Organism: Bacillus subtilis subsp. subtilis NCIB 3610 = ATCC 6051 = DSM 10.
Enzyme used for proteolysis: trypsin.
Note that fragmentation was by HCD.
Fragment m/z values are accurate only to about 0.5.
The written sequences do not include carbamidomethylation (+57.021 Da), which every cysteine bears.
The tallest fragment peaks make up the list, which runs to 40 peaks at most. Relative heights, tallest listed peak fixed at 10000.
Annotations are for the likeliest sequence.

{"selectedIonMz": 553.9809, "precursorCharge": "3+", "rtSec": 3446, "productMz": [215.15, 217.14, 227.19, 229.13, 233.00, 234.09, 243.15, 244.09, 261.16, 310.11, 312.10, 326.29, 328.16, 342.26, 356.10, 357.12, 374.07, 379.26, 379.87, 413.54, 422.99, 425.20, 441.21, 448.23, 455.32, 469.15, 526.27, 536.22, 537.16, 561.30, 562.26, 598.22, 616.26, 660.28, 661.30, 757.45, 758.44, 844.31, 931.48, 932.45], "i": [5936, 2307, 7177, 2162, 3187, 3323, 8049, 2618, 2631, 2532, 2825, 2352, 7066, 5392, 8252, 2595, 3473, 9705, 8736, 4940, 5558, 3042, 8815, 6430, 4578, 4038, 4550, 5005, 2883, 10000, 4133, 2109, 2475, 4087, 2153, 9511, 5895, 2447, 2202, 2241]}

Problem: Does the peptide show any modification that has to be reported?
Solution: None.

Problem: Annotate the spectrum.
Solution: 234.09 y2 +SK | 448.23 y4 +TL | 561.30 y5 +I | 660.28 y6 +V | 379.26 y7 2+ +P | 422.99 y8 2+ +S | 931.48 y9 +S | 261.16 b2 +EM | 374.07 b3 +I | 616.26 b5 +LE | 217.14 y2-NH3 | 356.10 b3-H2O | 469.15 b4-H2O | 233.00 a2 | 757.45 y7 or b14 2+ | 357.12 b3-H2O iso1 | 562.26 y5 iso1 | 661.30 y6 iso1

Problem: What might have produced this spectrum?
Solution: EMILELSSPVITLSK - 99%